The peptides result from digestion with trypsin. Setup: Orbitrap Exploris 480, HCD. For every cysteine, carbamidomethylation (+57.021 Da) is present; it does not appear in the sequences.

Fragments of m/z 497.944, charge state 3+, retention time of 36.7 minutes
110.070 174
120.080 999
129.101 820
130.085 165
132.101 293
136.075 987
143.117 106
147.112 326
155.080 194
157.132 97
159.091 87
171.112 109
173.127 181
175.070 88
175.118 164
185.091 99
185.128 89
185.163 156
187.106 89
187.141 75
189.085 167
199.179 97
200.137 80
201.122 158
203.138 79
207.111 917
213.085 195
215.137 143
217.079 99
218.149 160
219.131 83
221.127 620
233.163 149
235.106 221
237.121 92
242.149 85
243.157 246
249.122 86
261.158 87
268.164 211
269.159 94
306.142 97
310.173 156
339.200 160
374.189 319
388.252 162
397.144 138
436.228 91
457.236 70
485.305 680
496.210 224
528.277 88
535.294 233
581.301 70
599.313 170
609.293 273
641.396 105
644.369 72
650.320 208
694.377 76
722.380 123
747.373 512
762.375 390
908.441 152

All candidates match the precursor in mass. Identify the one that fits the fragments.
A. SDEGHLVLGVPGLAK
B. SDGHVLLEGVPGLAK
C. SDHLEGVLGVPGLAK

The peptide is SDGHVLLEGVPGLAK (B). The b and y ions that match come to 8 for A, 12 for B and 8 for C.

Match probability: 0.99
Peak assignments: y1 (147.112) | y2 (218.149) | y4 (388.252) | y5 (485.305) | y5^2+ (243.157) | y7 (641.396) | b4 (397.144) | b5 (496.210) | b6 (609.293) | b7 (722.380) | b9 (908.441) | b12^2+ (581.301) | y1-H2O (129.101) | y1-NH3 (130.085) | y2-H2O (200.137) | y2-NH3 (201.122) | y14-NH3^2+ (694.377) | a2 (175.070) | int(GLA) (242.149) | int(PGL) (268.164) | int(PGLA) (339.200) | immonium H (110.070)